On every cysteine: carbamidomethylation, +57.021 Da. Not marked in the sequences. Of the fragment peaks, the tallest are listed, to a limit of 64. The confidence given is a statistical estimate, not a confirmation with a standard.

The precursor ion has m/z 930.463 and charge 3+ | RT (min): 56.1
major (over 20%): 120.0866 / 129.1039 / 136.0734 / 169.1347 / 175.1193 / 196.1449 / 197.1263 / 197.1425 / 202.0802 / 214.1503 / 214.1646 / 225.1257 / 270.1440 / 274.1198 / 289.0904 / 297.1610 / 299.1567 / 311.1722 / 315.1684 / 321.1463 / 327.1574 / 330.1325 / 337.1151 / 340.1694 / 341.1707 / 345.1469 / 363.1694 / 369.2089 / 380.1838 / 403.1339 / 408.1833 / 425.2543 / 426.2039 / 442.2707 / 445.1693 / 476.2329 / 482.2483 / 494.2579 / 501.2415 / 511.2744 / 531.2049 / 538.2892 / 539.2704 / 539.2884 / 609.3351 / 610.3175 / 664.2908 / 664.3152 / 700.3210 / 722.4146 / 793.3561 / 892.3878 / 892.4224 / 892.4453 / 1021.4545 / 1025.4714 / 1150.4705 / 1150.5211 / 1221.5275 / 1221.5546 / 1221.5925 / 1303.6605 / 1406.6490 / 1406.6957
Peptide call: QLSNLALLCQNQGKAEEVEYYYR [90%]
PTMs: only the fixed ones
Calculated monoisotopic mass: 2788.3490 Da
Intensity explained: 38%
Protein's organism: Mus musculus
Order not fixed by the main ion series: Q1-L7, L8-Q12, G13-K14
Annotated peaks: Y immonium (136.0734), y1 (175.1193), b2-NH3 (225.1257), b3-H2O (311.1722), int LSN (315.1684), int AEE (330.1325), b4-NH3 (426.2039), y3 (501.2415), b5-H2O (538.2892), b5-NH3 (539.2884), b6-H2O (609.3351), b6-NH3 (610.3175), y4 (664.3152), b7-H2O (722.4146), y5 (793.3561), y6 (892.4224), y7 (1021.4545), y16²⁺ (1025.4714), y8 (1150.5211), y9 (1221.5546), y11 (1406.6490)

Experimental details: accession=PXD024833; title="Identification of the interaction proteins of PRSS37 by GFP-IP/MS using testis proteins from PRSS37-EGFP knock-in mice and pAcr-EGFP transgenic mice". The sample under study is from Mus musculus. Conditions of this sample: material: testis; genotype: PRSS37-EGFP knock-in heterozygous; extract: anti-GFP immunoprecipitation. Digestion of the proteins employed trypsin. Run on TripleTOF 5600.